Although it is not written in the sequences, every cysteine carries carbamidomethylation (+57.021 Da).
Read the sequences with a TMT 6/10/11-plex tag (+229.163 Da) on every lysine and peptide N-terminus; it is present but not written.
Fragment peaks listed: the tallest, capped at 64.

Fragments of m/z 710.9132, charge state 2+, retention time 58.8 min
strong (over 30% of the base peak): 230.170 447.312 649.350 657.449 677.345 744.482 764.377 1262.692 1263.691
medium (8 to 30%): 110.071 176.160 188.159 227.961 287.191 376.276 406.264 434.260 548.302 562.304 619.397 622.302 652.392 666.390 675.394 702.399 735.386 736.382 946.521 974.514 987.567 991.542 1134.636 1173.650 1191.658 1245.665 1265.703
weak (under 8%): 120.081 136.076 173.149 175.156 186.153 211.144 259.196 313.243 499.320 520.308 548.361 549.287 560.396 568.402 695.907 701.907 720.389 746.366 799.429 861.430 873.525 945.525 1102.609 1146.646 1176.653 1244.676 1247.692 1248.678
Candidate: GFNESPLKA, probability 0.99
Modifications: only the fixed ones; Monoisotopic mass: 1419.8128 Da; Mass error: -0.6 ppm; Cleavages seen: 8 of 8; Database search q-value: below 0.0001; Organism: Drosophila melanogaster; Neutral mass: 1419.812 Da
Matched peaks:
230.170 cleaved tag
657.449 y4
677.345 b4
764.377 b5
447.312 y2
744.482 y5
649.350 a4
287.191 b1
548.302 b3
666.390 b8(2+)
434.260 b2
406.264 a2
974.514 b7
736.382 a5
702.399 precursor-17(2+)
946.521 a7
987.567 y7
1134.636 y8
520.308 a3
873.525 y6
560.396 y3
259.196 a1
568.402 int. PLK
701.907 precursor-18(2+)
211.144 int. PL
746.366 b5-18
120.081 immonium F
861.430 b6

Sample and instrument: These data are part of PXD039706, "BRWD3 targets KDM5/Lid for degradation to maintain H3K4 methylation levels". The sample was obtained from Drosophila melanogaster. Sample details: material: embryos; time: 18-24 h after egg laying; extract: anti-HA immunoprecipitation; mixed conditions: BRWD3-HA IP and Oregon-R control IP, 3 replicates each. Cleavage enzyme: trypsin. Acquired on Orbitrap Fusion with HCD.